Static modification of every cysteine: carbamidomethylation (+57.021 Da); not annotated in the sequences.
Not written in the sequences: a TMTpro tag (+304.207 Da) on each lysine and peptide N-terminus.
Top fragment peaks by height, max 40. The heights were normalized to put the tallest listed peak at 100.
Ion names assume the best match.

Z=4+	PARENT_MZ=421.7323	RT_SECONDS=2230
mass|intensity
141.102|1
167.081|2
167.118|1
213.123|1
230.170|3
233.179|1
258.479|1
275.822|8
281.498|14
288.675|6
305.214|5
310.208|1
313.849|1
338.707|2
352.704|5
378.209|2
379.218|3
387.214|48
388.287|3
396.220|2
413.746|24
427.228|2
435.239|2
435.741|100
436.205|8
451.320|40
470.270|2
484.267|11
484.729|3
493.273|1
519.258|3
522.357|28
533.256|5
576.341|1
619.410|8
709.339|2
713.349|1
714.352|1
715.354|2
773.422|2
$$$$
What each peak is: 288.675 is b2++, 305.214 is cleaved tag, 310.208 is y3++, 352.704 is b3++, 387.214 is b4-H3PO4++, 435.741 is b5-H3PO4++, 436.205 is b4++, 451.320 is y1, 484.267 is b6-H3PO4++, 484.729 is b5++, 522.357 is y2, 533.256 is b6++, 576.341 is b2, 619.410 is y3, 773.422 is b4-H3PO4
Candidates:
- DRQS(+79.97)PPPAK [99%]
PTMs: phosphorylation on S4
Formula: C58[13C]14H121N16[15N]4O23P
Error: -0.1 ppm
Explained intensity: 76%
Bond coverage: 7 of 8
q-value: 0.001
Species: Homo sapiens
Measured neutral mass: 1682.900 Da

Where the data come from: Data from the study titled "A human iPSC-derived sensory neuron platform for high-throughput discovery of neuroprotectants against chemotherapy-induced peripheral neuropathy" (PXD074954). Organism: Homo sapiens. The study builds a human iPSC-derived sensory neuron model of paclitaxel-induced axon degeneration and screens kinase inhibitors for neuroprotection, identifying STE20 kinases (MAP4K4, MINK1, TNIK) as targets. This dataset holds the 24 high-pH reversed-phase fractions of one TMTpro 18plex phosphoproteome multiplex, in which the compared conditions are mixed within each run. Recorded for this sample: run type: fraction series; extract: Fe-NTA phosphopeptide enrichment; fraction: 4. Proteolysis was carried out with trypsin. Spectra from Orbitrap Ascend, fragmentation method HCD.